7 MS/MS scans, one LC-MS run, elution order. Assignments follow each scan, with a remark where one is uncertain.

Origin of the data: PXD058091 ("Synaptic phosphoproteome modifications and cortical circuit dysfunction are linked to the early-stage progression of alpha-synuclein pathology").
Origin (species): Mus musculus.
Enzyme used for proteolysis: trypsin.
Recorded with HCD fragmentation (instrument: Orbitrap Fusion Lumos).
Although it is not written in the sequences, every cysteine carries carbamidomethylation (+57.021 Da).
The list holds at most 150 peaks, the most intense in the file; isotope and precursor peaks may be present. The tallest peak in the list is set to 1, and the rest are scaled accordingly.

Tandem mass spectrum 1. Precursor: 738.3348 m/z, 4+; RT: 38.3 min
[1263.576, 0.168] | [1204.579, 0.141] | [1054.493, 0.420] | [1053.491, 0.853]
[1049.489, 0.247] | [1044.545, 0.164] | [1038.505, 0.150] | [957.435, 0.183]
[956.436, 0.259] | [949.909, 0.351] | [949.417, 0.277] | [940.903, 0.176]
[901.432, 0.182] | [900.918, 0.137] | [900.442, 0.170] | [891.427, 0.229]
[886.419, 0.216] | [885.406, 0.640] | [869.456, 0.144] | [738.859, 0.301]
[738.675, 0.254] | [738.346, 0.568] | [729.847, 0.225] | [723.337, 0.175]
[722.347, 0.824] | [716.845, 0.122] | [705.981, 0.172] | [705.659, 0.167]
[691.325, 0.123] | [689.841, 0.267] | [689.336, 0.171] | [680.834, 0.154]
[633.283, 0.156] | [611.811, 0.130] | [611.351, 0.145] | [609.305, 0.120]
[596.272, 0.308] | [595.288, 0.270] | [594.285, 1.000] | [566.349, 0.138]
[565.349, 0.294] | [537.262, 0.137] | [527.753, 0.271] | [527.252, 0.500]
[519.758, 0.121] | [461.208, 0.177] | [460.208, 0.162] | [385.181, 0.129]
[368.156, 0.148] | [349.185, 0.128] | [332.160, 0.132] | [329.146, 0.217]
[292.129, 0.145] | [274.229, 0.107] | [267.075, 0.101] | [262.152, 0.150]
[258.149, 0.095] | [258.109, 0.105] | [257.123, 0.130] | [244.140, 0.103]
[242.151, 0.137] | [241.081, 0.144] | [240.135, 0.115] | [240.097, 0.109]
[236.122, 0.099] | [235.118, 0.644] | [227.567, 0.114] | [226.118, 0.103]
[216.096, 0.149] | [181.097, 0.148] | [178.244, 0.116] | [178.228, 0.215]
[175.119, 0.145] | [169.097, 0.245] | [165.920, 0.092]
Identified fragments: 169.10 AP internal, 175.12 y1, 216.10 SQ internal, 235.12 b2, 236.12 b2 isotope, 240.10 QE-H2O internal, 244.14 y2-H2O, 258.11 QE internal, 262.15 y2, 292.13 YQ internal, 332.16 y3-NH3, 349.19 y3, 519.76 b10 2+, 527.25 y10 2+, 527.75 y10 2+ isotope, 537.26 y5, 594.29 y6, 595.29 y6 isotope, 596.27 PPGSQE internal, 633.28 b18 3+, 722.35 y7, 885.41 y8, 940.90 b18-NH3 2+, 949.42 b18 2+, 956.44 y9, 957.44 y9 isotope, 1038.51 b10, 1053.49 y10, 1054.49 y10 isotope, 1204.58 b12-H3PO4, 1263.58 y24-H2O 2+
Rank 1: HPGDAPVLNHPS[Phospho]PPGSQEPAYQGSTSSR
Confidence in the match: 0.50
Other candidates: HPGDAPVLNHPSPPGS[Phospho]QEPAYQGSTSSR - 0.40
Too few site-determining ions to place the modification firmly.
Protein's organism: Mus musculus

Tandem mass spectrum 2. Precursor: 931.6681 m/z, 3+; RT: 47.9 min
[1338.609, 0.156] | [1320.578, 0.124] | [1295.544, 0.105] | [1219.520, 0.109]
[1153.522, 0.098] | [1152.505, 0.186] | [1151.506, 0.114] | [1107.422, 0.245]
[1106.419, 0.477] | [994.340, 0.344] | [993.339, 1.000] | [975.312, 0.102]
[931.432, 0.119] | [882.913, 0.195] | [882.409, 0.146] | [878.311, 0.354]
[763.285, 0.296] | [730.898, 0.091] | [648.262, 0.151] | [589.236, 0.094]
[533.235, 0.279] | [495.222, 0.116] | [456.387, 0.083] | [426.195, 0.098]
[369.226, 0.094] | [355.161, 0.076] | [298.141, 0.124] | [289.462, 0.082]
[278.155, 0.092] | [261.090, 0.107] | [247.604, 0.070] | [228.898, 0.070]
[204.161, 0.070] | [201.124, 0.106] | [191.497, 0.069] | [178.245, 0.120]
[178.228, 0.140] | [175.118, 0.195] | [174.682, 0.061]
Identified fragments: 175.12 y1, 261.09 b2, 533.24 y4, 648.26 y5, 763.29 y6, 878.31 y7, 993.34 y8, 994.34 y8 isotope, 1106.42 y9, 1107.42 y9 isotope, 1219.52 y10
Rank 1: MES[Phospho]EAGADDSAEEGDLLDDDDNEDR
Confidence in the match: 0.55
Other candidates: MESEAGADDS[Phospho]AEEGDLLDDDDNEDR - 0.35
Too few site-determining ions to place the modification firmly.
Protein's organism: Mus musculus

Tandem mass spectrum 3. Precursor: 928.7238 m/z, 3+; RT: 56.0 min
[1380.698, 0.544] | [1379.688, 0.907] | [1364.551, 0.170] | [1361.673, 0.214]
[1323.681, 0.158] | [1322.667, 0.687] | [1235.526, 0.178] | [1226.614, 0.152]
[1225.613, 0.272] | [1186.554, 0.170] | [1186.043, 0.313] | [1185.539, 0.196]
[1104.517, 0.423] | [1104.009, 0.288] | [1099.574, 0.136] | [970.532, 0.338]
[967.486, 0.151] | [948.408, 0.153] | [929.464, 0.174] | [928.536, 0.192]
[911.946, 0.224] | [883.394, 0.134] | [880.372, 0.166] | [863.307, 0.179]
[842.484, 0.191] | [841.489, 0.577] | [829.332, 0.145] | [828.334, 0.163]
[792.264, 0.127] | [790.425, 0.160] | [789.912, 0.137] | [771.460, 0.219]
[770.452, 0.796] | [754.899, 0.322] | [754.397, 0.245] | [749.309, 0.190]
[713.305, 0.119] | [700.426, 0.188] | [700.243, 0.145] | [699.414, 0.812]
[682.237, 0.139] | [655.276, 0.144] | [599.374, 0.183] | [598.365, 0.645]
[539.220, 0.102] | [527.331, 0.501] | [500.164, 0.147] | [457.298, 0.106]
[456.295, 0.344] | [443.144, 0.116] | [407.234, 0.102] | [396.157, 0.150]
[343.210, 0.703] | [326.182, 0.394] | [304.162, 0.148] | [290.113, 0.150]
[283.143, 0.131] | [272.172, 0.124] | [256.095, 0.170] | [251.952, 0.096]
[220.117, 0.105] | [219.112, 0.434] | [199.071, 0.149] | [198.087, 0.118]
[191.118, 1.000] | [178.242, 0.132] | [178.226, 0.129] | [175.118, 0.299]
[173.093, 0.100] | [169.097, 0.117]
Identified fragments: 169.10 PA internal, 173.09 AT internal, 175.12 y1, 191.12 a2, 219.11 b2, 220.12 b2 isotope, 326.18 y3-NH3, 343.21 y3, 456.30 y4, 457.30 y4 isotope, 527.33 y5, 598.37 y6, 699.41 y7, 754.40 y16-H3PO4 2+, 754.90 y16-H3PO4 2+ isotope, 770.45 y8, 771.46 y8 isotope, 789.91 y17-H3PO4 2+, 841.49 y9, 911.95 y19-H3PO4 2+, 970.53 y10, 1099.57 y11, 1225.61 y13-H3PO4, 1226.61 y13-H3PO4 isotope, 1322.67 y14-H3PO4, 1323.68 y14-H3PO4 isotope, 1379.69 y15-H3PO4, 1380.70 y15-H3PO4 isotope
Rank 1: AFYGS[Phospho]EEDEAKGPGS[Phospho]EEAATAALPAR
Confidence in the match: 0.95
Other candidates: none
Mods: phosphorylation on S5 and phosphorylation on S15 | Chemical formula: C112H172N30O49P2 | Calculated mass: 2783.1365 Da | Protein's organism: Mus musculus

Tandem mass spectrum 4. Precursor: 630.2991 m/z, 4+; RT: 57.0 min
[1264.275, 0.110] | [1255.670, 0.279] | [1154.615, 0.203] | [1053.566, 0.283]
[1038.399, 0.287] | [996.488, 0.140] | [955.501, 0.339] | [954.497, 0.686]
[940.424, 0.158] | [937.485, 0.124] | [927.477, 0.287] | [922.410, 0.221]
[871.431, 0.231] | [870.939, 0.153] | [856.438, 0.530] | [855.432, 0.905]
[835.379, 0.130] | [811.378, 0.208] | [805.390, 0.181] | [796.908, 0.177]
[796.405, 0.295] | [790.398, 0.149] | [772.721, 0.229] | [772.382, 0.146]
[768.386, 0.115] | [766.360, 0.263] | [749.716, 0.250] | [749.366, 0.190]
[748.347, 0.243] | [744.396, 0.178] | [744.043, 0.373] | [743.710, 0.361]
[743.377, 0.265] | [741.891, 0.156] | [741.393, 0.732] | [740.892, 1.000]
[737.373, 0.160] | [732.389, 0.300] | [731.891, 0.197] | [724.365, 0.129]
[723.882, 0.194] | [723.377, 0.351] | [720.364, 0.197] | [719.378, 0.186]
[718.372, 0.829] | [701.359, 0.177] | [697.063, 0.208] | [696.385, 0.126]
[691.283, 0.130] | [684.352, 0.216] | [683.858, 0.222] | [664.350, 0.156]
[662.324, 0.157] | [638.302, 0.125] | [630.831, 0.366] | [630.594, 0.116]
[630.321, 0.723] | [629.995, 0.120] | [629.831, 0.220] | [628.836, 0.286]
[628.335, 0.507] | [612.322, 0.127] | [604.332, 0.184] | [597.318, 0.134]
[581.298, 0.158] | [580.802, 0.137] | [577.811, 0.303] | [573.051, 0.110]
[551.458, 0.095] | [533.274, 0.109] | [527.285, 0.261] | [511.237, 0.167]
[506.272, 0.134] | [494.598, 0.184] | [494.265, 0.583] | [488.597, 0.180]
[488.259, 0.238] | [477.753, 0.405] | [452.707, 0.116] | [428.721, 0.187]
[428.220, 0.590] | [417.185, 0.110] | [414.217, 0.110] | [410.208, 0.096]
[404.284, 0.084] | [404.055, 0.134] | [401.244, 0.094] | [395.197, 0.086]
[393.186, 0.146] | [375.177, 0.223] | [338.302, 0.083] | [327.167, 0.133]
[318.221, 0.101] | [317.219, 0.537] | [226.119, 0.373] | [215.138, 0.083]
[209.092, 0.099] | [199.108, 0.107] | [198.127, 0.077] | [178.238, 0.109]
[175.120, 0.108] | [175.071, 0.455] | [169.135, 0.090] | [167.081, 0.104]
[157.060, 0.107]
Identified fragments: 157.06 b2-H2O, 175.07 b2, 226.12 PQ internal, 317.22 y3, 318.22 y3 isotope, 327.17 PQT internal, 428.22 y8 2+, 428.72 y8 2+ isotope, 477.75 y9 2+, 494.27 y14 3+, 494.60 y14 3+ isotope, 511.24 HLME internal, 527.29 y10 2+, 577.81 y11 2+, 604.33 y6, 628.34 y12 2+, 628.84 y12 2+ isotope, 683.86 y13-NH3 2+, 718.37 y7, 719.38 y7 isotope, 731.89 y14-H2O 2+, 732.39 y14-H2O 2+ isotope, 740.89 y14 2+, 741.39 y14 2+ isotope, 741.89 y14 2+ 2nd isotope, 796.41 y15-H2O 2+, 796.91 y15-H2O 2+ isotope, 811.38 b8-H3PO4, 855.43 y8, 856.44 y8 isotope, 870.94 y16 2+, 927.48 y17 2+, 937.49 y9-NH3, 940.42 b9-H3PO4, 954.50 y9, 955.50 y9 isotope, 1038.40 b9, 1053.57 y10, 1154.62 y11, 1255.67 y12
Rank 1: SSSS[Phospho]VHLMEPQTTVVHNATDGIK
Confidence in the match: 0.55
Other candidates: SSS[Phospho]SVHLMEPQTTVVHNATDGIK - 0.35; SS[Phospho]SSVHLMEPQTTVVHNATDGIK - 0.05
Too few site-determining ions to place the modification firmly.
Protein's organism: Mus musculus

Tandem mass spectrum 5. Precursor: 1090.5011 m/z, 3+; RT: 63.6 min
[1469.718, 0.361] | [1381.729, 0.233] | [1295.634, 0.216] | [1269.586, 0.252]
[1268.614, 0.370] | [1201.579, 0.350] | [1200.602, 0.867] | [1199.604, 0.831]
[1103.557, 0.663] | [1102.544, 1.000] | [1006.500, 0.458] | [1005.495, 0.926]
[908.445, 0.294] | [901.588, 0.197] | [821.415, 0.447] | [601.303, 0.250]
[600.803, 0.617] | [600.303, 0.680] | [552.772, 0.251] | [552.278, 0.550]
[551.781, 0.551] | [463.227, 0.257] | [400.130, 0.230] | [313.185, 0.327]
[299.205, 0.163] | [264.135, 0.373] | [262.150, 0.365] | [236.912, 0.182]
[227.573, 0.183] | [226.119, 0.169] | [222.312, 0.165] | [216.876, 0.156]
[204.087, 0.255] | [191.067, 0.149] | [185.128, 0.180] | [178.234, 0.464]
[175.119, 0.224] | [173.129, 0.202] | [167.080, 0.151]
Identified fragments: 175.12 y1, 185.13 b2, 262.15 y2, 313.19 b3, 463.23 y4, 551.78 y11 2+, 552.28 y11 2+ isotope, 600.30 y12 2+, 600.80 y12 2+ isotope, 601.30 y12 2+ 2nd isotope, 821.42 y8, 908.45 y9, 1005.50 y10, 1006.50 y10 isotope, 1102.54 y11, 1103.56 y11 isotope, 1199.60 y12, 1200.60 y12 isotope, 1268.61 y13-H3PO4
Rank 1: AIQAGCSQEEDSVSLQSLS[Phospho]PPPSTGSLSNSR
Confidence in the match: 0.80
Other candidates: other - 0.20

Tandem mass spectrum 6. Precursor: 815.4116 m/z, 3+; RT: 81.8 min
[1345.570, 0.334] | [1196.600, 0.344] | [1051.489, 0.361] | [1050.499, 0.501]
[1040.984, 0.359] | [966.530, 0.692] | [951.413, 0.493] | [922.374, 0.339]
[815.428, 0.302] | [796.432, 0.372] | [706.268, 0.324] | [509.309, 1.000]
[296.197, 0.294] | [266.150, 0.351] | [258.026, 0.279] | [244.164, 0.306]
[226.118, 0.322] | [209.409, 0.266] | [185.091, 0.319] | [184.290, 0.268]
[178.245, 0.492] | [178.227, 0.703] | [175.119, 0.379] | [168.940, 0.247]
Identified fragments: 244.16 y2, 266.15 PPA internal, 509.31 y5, 796.43 y8, 951.41 b8, 966.53 y10, 1050.50 b9
Rank 1: KQST[Phospho]EPSIVMPSIGLSAEPPAPK
Confidence in the match: 0.40
Other candidates: KQS[Phospho]TEPSIVMPSIGLSAEPPAPK - 0.30; KQSTEPS[Phospho]IVMPSIGLSAEPPAPK - 0.20
Too few site-determining ions to place the modification firmly.
Protein's organism: Mus musculus

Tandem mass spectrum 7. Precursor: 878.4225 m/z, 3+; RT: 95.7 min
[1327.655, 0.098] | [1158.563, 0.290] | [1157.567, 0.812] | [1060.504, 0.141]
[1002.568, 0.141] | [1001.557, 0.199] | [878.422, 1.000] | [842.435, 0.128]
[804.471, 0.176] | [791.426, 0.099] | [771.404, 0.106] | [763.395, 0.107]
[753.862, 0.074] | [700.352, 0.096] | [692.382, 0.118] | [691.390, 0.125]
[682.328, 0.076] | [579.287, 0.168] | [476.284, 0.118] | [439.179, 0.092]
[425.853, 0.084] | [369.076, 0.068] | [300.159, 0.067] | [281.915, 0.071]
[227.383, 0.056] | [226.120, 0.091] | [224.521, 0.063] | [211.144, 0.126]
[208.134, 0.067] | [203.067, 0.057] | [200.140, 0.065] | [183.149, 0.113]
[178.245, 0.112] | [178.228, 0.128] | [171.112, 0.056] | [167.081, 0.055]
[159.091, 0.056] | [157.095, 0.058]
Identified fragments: 579.29 y11 2+, 700.35 y6, 771.40 y7, 842.44 y8, 878.42 prec 3+, 1060.50 y10, 1157.57 y11, 1158.56 y11 isotope, 1327.66 y13
Rank 1: TLS[Phospho]PSEEAQGLLGLPSMAAEVEAPR
Confidence in the match: 0.60
Other candidates: TLSPS[Phospho]EEAQGLLGLPSMAAEVEAPR - 0.15; T[Phospho]LSPSEEAQGLLGLPSMAAEVEAPR - 0.10
Too few site-determining ions to place the modification firmly.
Protein's organism: Mus musculus